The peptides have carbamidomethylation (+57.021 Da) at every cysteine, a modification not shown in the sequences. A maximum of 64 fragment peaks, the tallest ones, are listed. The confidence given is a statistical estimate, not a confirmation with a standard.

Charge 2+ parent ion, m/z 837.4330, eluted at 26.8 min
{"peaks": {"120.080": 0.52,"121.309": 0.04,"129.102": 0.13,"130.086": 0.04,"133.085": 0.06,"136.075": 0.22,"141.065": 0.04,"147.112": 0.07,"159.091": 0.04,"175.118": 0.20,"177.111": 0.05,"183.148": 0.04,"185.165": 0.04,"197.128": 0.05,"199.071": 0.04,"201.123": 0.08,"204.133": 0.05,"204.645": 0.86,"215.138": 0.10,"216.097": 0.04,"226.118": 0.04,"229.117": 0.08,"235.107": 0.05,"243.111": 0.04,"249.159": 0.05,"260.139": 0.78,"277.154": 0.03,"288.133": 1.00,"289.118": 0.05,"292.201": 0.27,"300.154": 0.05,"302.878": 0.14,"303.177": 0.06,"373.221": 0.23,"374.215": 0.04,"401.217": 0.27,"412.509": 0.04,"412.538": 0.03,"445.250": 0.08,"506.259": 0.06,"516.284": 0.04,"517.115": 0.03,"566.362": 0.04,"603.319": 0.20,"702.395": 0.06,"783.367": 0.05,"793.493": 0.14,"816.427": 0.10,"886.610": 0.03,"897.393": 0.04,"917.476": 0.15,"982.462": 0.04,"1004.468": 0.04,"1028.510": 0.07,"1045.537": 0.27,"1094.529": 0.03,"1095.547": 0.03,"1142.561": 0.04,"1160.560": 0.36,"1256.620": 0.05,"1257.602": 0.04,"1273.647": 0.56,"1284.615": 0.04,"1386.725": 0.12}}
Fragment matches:
175.118: y1 +R
303.177: y2 +Q
374.215: y3 +A
445.250: y4 +A
516.284: y5 +A
603.319: y6 +S
816.427: y8 +NV
917.476: y9 +T
1045.537: y10 +Q
1160.560: y11 +D
1273.647: y12 +L
1386.725: y13 +I
141.065: b1 +(+26)-N
288.133: b2 +F
401.217: b3 +I
1028.510: y10-NH3
1142.561: y11-H2O
1256.620: y12-NH3
260.139: a2
373.221: a3
201.123: internal LD-CO
216.097: internal TN
229.117: internal LD
120.080: imm F
Peptide candidates:
* (+26)-NFILDQTNVSAAAQR	0.85
Modified residues: an acetaldehyde adduct on the N-terminus | Theoretical neutral mass: 1672.8533 Da | Precursor error: -1.1 ppm | Intensity explained: 62% | Bond coverage: 13 of 14 | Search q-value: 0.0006 | Protein match: Heterogeneous nuclear ribonucleoprotein U (Hnrnpu, Q8VEK3) | Protein positions: 552-566 | Taxon: Mus musculus | Measured neutral mass: 1672.851 Da | Stretches of unproven order: N8-V9

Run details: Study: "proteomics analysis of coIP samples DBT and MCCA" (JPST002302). Sample species: Mus musculus. Sample details: treatment: anti-MCCA antibody pull-down. Protein cleavage by trypsin. These are HCD spectra acquired on Q Exactive.